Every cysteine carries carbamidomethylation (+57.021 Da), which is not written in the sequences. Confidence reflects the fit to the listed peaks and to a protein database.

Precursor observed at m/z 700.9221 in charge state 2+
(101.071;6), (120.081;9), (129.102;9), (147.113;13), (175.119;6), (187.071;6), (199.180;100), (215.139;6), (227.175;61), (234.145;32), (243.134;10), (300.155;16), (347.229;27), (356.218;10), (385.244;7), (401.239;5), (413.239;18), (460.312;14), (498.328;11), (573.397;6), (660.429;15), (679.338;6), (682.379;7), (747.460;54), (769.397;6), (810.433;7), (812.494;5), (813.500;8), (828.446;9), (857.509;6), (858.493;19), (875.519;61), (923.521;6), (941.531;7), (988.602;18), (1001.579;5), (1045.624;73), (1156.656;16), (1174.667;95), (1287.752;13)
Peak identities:
199.18  a2
1174.67  y11
1045.62  y10
875.52  y8
227.18  b2
747.46  y7
234.15  y2
347.23  y3
858.49  y8-17
988.60  y9
413.24  b4
300.16  int(LEG)
1156.66  y11-18
660.43  y6
460.31  y4
1287.75  y12
147.11  y1
243.13  int(LE)
356.22  b3
129.10  y1-18
828.45  b8
810.43  b8-18
941.53  b9
385.24  a4
215.14  int(LE-28)
101.07  imm. Q
573.40  y5
923.52  b9-18
857.51  y8-18
187.07  int(EG)
401.24  int(SSLI)
Candidates:
1) LLEGLQSSLIISK, probability 99%
PTMs: none
Elemental formula: C63H113N15O20
Theoretical neutral mass: 1399.8286 Da
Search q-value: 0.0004
Measured neutral mass: 1399.830 Da
Order taken from the database: none

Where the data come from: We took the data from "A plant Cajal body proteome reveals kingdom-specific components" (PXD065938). The sample material stems from Nicotiana benthamiana. The sample: material: leaf nuclear fractions and isolated Cajal bodies; extract: fluorescence-activated sorted nuclei and particles, crosslink reversed; method: label-free, Orbitrap Exploris 480, top20 HCD; pooled peak list. The enzyme used for digestion was trypsin. Where isotope peaks gave a fragment's charge, it was converted to its singly charged m/z.